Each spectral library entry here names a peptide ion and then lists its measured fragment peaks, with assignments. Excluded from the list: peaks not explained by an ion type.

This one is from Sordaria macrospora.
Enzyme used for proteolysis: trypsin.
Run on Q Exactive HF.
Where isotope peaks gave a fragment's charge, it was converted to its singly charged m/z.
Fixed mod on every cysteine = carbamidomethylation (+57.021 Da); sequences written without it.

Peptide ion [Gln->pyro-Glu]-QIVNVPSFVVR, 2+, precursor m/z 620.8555
| 86.097 | 397 | <immonium L/I>
| 120.081 | 592 | <immonium F>
| 175.119 | 798 | <y1>
| 185.093 | 107 | <int. PS>
| 186.124 | 925 | <int. VN-CO>
| 197.128 | 307 | <a2>
| 214.119 | 2866 | <int. VN>
| 274.188 | 220 | <y2>
| 296.197 | 392 | <a3>
| 324.192 | 1534 | <b3>
| 332.162 | 225 | <int. PSF>
| 373.254 | 167 | <y3>
| 410.238 | 329 | <a4>
| 431.229 | 284 | <int. VPSF>
| 438.236 | 1081 | <b4>
| 509.311 | 108 | <a5>
| 520.327 | 147 | <y4>
| 530.298 | 135 | <int. PSFVV>
| 537.304 | 1330 | <b5>
| 607.356 | 563 | <y5>
| 686.403 | 216 | <y6-H2O>
| 704.410 | 9999 | <y6>
| 803.481 | 614 | <y7>
| 900.496 | 140 | <y8-NH3>
| 917.521 | 798 | <y8>
How sure: almost certain